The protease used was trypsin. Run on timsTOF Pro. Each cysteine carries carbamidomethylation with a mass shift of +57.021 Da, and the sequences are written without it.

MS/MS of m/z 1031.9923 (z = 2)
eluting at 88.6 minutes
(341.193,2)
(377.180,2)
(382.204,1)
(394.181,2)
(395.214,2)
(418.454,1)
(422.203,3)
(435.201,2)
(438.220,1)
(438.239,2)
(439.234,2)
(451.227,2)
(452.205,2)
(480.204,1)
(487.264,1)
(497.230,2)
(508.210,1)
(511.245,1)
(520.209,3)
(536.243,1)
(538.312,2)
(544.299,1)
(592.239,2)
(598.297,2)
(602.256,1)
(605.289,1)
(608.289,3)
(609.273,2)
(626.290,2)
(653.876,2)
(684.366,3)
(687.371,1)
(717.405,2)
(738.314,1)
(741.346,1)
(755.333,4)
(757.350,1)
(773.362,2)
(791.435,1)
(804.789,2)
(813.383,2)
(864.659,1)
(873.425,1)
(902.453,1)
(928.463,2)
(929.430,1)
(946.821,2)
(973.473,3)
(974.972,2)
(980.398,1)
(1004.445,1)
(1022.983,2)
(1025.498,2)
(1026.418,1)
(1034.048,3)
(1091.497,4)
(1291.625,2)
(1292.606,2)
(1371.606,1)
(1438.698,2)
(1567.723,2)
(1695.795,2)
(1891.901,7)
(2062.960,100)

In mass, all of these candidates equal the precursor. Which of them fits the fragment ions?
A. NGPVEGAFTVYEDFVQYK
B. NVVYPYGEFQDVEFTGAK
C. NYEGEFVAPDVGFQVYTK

Answer A: NGPVEGAFTVYEDFVQYK.

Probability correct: 0.99
Assignments: y_3+ at 438.239, b_5-NH3+ at 480.204, b_5+ at 497.230, b_6-H2O+ at 536.243, y_5+ at 684.366, b_8-NH3+ at 755.333, b_9+ at 873.425, y_17++ at 974.972, p-H2O++ at 1022.983, y_8+ at 1091.497, y_10+ at 1291.625, y_11+ at 1438.698, y_14+ at 1695.795, y_16+ at 1891.901